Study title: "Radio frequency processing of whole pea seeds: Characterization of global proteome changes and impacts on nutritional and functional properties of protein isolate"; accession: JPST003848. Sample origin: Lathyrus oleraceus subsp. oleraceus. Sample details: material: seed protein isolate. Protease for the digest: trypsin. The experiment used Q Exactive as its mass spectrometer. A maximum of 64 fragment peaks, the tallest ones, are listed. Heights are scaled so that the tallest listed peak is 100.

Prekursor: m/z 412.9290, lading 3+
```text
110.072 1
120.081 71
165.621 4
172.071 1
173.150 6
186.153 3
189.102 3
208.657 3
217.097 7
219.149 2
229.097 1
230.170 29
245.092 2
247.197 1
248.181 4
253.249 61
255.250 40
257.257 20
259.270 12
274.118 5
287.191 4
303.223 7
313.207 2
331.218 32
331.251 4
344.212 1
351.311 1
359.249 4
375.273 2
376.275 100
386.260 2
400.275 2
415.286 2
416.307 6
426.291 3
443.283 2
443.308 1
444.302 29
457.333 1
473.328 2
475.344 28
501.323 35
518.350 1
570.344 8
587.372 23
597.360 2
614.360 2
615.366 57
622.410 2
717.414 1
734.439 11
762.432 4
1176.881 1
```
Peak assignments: y1 376.28, y2 475.34, y3 622.41, b1 331.22, b2 444.30, b3 501.32, b4 615.37, b5 762.43, y1-NH3 359.25, y2-H2O 457.33, b2-H2O 426.29, b4-H2O 597.36, a1 303.22, a2 416.31, a3 473.33, a4 587.37, a5 734.44, internal-GN 172.07, immonium F 120.08, cleaved tag 230.17
Matches:
  [TMT6plex]-TLGNFVK[TMT6plex] (very strong)
Modifications: a TMT 6/10/11-plex tag on the N-terminus and a TMT 6/10/11-plex tag on K7
Formula: C52[13C]8H99N11[15N]2O14
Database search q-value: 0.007
Order not fixed by the main ion series: none